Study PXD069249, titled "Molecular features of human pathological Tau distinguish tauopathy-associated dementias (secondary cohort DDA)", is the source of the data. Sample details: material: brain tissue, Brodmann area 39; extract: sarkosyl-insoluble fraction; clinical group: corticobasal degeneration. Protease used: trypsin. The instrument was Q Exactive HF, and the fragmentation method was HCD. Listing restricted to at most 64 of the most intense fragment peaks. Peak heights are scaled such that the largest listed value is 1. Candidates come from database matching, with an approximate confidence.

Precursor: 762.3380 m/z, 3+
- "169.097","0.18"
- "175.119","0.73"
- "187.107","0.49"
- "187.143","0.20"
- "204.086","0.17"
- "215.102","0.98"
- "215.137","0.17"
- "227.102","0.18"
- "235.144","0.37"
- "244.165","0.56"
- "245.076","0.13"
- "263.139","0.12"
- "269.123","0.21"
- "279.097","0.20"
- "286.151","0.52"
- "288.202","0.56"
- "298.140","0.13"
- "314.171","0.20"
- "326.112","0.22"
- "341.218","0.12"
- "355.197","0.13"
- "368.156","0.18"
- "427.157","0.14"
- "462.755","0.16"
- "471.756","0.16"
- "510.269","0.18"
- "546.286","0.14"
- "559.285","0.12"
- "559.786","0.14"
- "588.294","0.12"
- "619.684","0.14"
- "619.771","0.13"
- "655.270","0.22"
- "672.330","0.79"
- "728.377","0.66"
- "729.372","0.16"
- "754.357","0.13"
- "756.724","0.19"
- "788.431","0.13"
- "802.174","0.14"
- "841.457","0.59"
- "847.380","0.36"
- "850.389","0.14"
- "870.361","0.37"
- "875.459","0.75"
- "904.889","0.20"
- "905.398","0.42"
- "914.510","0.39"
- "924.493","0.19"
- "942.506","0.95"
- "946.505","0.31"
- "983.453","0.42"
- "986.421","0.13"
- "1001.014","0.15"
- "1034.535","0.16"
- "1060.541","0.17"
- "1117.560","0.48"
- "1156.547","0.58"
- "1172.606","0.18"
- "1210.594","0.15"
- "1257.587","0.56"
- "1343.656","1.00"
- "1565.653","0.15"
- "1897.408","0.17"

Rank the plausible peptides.
VDVYDEGSYTCSVQTQHEPK
Confidence: 99%
Next best: nothing close

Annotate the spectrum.
m/z 187.107: y3^2
m/z 215.102: b2
m/z 244.165: y2
m/z 314.171: b3
m/z 355.197: y3-18
m/z 510.269: y4
m/z 754.357: y13^2
m/z 847.380: y15^2
m/z 904.889: y16^2
m/z 905.398: y16^2 M+1
m/z 986.421: y17^2
m/z 1156.547: y10
m/z 1257.587: y11

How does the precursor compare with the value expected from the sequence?
We calculate m/z 762.3391, so the error is -1.4 ppm.

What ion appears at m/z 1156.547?
The ion at m/z 1156.547 is y10, corresponding to the last 10 residues (CSVQTQHEPK), charge 1+.